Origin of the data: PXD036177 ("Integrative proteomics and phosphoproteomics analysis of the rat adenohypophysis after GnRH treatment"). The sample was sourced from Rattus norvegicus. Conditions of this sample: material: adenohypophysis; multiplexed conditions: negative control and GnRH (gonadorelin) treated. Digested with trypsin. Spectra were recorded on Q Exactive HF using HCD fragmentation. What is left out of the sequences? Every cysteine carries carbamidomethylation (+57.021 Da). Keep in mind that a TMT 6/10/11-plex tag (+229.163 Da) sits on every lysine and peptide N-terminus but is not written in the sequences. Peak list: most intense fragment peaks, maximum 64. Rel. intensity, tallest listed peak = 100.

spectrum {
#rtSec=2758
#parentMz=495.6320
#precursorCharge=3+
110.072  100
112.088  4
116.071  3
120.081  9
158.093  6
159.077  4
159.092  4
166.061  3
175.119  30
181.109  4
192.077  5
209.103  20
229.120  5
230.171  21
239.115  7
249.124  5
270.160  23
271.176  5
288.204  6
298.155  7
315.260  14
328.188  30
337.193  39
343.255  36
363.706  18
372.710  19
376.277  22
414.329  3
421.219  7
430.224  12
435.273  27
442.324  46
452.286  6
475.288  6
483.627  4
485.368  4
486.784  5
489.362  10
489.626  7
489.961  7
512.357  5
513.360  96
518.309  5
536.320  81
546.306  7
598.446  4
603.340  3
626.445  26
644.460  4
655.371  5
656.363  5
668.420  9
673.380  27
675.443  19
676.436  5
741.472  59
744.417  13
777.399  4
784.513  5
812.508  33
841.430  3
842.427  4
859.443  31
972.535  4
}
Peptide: IVALN[Deamidated]AHTFLR (prob. 0.99)
Modifications: deamidation on N5
Theoretical neutral mass: 1483.8714 Da
Precursor error: +1.9 ppm
Share of listed intensity explained: 85%
Neutral mass: 1483.874 Da
Stretches of unproven order: none
Assignments:
- 175.119: y1 +R
- 288.204: y2 +L
- 435.273: y3 +F
- 536.320: y4 +T
- 673.380: y5 +H
- 337.193: y5^2+
- 744.417: y6 +A
- 372.710: y6^2+
- 859.443: y7 +N[Deamidated]
- 430.224: y7^2+
- 972.535: y8 +L
- 343.255: b1 +I
- 442.324: b2 +V
- 513.360: b3 +A
- 626.445: b4 +L
- 741.472: b5 +N[Deamidated]
- 812.508: b6 +A
- 475.288: b7^2+ +H
- 158.093: y1-NH3
- 271.176: y2-NH3
- 518.309: y4-H2O
- 655.371: y5-H2O
- 328.188: y5-H2O^2+
- 363.706: y6-H2O^2+
- 841.430: y7-H2O
- 421.219: y7-H2O^2+
- 315.260: a1
- 414.329: a2
- 485.368: a3
- 598.446: a4
- 784.513: a6
- 489.626: precursor-H2O^3+
- 489.961: precursor-NH3^3+
- 181.109: internal AH-CO
- 209.103: internal AH
- 229.120: internal LN[Deamidated]
- 239.115: internal HT
- 249.124: internal TF
- 110.072: H immonium
- 112.088: R-NH3 immonium
- 120.081: F immonium
- 230.171: intact tag